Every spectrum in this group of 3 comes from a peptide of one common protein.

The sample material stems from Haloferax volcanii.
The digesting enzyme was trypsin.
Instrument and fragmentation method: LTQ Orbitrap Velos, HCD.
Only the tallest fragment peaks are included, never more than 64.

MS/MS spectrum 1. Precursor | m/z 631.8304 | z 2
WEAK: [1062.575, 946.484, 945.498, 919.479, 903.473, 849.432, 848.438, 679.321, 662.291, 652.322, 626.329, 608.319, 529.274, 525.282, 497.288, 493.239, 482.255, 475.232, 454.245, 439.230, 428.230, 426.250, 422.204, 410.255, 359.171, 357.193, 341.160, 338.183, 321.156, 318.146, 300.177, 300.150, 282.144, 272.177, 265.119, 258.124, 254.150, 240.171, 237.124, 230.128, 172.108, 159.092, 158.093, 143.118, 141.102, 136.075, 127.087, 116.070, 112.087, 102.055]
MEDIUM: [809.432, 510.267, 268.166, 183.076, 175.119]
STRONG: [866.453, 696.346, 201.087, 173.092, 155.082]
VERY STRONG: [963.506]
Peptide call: EAVPGLWATYR
Chance of being right: 99%
Alternative assignments: none
Fragment assignments: y(1) (175.119); y(2) (338.183); y(3) (439.230); y(4) (510.267); y(5) (696.346); y(6) (809.432); y(7) (866.453); y(8) (963.506); y(8) 2+ (482.255); y(9) (1062.575); b(2) (201.087); y(1)-NH3 (158.093); y(2)-NH3 (321.156); y(3)-NH3 (422.204); y(4)-NH3 (493.239); y(5)-NH3 (679.321); y(7)-H2O (848.438); y(7)-NH3 (849.432); y(8)-H2O (945.498); y(8)-NH3 (946.484); b(2)-H2O (183.076); b(3)-H2O (282.144); a(1) (102.055); a(2) (173.092); int PG-CO (127.087); int PG (155.082); int WA-CO (230.128); int TY-CO (237.124); int VPG (254.150); int WA (258.124); int TY (265.119); int AVP (268.166); int WAT-H2O (341.160); int GLW (357.193); int WAT (359.171); int GLWA (428.230); int PGLW (454.245); int PGLWA (525.282); int PGLWAT (626.329); imm R-NH3 (112.087); imm Y (136.075); imm W (159.092)

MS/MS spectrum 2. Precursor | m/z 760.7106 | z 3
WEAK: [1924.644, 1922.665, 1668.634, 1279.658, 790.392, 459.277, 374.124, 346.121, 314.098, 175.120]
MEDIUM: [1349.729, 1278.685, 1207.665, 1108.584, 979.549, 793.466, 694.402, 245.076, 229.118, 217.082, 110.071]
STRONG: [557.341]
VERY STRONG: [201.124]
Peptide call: DIDTDEELAAVEWVHPTAIR
Chance of being right: 99%
Alternative assignments: none
Fragment assignments: y(1) (175.120); y(5) (557.341); y(6) (694.402); y(7) (793.466); y(8) (979.549); y(9) (1108.584); y(10) (1207.665); y(11) (1278.685); y(12) (1349.729); b(2) (229.118); a(2) (201.124); int DT (217.082); int DE (245.076); imm H (110.071)

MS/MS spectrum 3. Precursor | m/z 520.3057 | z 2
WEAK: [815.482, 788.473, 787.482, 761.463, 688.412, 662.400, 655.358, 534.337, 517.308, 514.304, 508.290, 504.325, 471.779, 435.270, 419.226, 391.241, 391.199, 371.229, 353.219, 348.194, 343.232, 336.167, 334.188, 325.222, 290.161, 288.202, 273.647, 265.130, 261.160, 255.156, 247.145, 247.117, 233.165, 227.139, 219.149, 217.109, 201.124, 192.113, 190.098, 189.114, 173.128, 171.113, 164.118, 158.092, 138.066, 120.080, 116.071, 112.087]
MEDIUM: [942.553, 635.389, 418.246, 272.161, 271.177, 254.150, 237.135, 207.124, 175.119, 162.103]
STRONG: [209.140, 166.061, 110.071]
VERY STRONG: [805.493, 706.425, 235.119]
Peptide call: PHVATVFLR
Chance of being right: 99%
Alternative assignments: none
Fragment assignments: y(1) (175.119); y(2) (288.202); y(3) (435.270); y(4) (534.337); y(5) (635.389); y(6) (706.425); y(7) (805.493); y(8) (942.553); y(8) 2+ (471.779); b(2) (235.119); b(3) (334.188); y(1)-NH3 (158.092); y(2)-NH3 (271.177); y(3)-NH3 (418.246); y(4)-NH3 (517.308); y(6)-H2O (688.412); y(7)-H2O (787.482); y(7)-NH3 (788.473); b(2)-H2O (217.109); a(2) (207.124); int VA (171.113); int TV-CO (173.128); int TV (201.124); int HV-CO (209.140); int VF-CO (219.149); int FL-CO (233.165); int HV (237.135); int VF (247.145); int VAT-H2O (254.150); int FL (261.160); int VAT (272.161); int TVF (348.194); int VATV (371.229); int ATVF (419.226); imm H (110.071); imm R-NH3 (112.087); imm F (120.080)

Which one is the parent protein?
NUDIX domain-containing protein (JK351_12485, A0A8T5C3S2).

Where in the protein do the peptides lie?
PHVATVFLR (2-10), DIDTDEELAAVEWVHPTAIR (95-114), EAVPGLWATYR (117-127).

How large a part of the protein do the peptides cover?
10% of the sequence (40 out of 413 residues).